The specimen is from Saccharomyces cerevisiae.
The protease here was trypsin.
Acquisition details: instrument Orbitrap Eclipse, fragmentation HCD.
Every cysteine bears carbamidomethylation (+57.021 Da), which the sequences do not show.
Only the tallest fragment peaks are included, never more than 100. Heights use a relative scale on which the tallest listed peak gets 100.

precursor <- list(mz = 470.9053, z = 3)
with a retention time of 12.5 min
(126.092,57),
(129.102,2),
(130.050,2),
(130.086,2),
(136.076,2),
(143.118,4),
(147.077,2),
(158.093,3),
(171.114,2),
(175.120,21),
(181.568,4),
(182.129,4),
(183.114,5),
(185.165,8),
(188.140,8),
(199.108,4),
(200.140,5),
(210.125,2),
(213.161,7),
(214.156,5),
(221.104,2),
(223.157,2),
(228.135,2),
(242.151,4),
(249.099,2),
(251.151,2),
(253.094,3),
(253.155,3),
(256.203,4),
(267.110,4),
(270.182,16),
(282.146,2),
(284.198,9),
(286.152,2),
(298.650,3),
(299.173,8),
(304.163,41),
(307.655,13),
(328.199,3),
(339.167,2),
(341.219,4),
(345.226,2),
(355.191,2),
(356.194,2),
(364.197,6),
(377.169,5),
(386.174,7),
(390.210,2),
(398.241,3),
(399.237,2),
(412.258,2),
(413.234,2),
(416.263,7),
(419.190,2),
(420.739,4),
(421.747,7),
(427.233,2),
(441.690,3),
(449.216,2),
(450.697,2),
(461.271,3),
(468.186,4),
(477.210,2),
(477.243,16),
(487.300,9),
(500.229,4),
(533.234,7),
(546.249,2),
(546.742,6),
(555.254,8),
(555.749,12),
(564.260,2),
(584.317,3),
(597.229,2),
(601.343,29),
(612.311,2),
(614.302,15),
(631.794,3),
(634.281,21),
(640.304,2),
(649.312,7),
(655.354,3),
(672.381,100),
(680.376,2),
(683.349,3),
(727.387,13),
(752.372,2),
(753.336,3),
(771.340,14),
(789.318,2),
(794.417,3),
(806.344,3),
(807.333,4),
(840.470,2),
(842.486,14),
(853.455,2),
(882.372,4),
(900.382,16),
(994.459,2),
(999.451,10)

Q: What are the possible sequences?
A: LK(+42.01)QVEHTNDER (confidence 0.99)

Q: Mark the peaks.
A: 126.09 is immonium K(ac)-17, 143.12 is immonium K(ac), 158.09 is y1-17, 175.12 is y1, 256.20 is a2, 284.20 is b2, 286.15 is y2-18, 304.16 is y2, 377.17 is y6-18(2+), 386.17 is y6(2+), 398.24 is int K(+42.01)QV, 412.26 is b3, 419.19 is y3, 441.69 is y7-18(2+), 450.70 is y7(2+), 468.19 is int HTND, 500.23 is y8(2+), 533.23 is y4, 555.25 is y9-18(2+), 555.75 is y9-17(2+), 564.26 is y9(2+), 634.28 is y5, 640.30 is y10-18(2+), 649.31 is y10(2+), 753.34 is y6-18, 771.34 is y6, 882.37 is y7-18, 900.38 is y7, 999.45 is y8

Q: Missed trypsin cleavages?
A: There are none.

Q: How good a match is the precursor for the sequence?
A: The error is +2.9 ppm relative to the theoretical m/z of 470.9039.